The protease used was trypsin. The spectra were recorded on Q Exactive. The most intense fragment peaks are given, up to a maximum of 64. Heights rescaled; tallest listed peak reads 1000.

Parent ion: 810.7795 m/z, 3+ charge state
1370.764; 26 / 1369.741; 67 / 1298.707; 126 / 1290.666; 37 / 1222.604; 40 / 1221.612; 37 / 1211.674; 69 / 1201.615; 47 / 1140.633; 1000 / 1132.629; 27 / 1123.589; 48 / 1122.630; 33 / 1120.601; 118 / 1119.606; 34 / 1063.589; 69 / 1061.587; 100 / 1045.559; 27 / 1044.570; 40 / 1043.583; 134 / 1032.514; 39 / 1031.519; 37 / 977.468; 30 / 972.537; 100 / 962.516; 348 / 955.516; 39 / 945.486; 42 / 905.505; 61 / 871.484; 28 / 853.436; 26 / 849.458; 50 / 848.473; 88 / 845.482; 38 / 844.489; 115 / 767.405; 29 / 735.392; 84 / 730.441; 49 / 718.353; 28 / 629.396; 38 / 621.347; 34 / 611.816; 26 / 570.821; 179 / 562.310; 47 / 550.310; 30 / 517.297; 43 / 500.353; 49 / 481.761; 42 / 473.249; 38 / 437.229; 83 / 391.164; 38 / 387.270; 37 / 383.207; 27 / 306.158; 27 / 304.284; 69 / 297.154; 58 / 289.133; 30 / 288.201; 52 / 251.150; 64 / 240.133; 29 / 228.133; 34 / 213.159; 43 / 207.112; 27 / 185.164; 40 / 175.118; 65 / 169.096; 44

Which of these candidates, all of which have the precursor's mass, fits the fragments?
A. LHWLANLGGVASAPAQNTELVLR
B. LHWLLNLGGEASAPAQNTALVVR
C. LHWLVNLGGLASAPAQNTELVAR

Candidate A, LHWLANLGGVASAPAQNTELVLR. A count of matched b and y ions gives 25 for A, 4 for B and 4 for C.

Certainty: 99%
What each peak is:
y1 +R	175.118
y2 +L	288.201
y3 +V	387.270
y4 +L	500.353
y5 +E	629.396
y6 +T	730.441
y7 +N	844.489
y8 +Q	972.537
y9 +A	1043.583
y10 +P	1140.633
y10^2+	570.821
y11 +A	1211.674
y12 +S	1298.707
y13 +A	1369.741
b2 +LH	251.150
b3 +W	437.229
b4 +L	550.310
b5 +A	621.347
b6 +N	735.392
b7 +L	848.473
b8 +G	905.505
b9 +G	962.516
b9^2+	481.761
b10 +V	1061.587
b11 +A	1132.629
y8-17	955.516
y10-18	1122.630
y10-17	1123.589
y10-17^2+	562.310
b6-17	718.353
b9-17	945.486
b9-17^2+	473.249
b10-17	1044.570
b22-18^2+	1119.606
internal-AP	169.096
internal-LV-28	185.164
internal-LV	213.159
internal-NL	228.133
internal-APA	240.133
internal-PAQ	297.154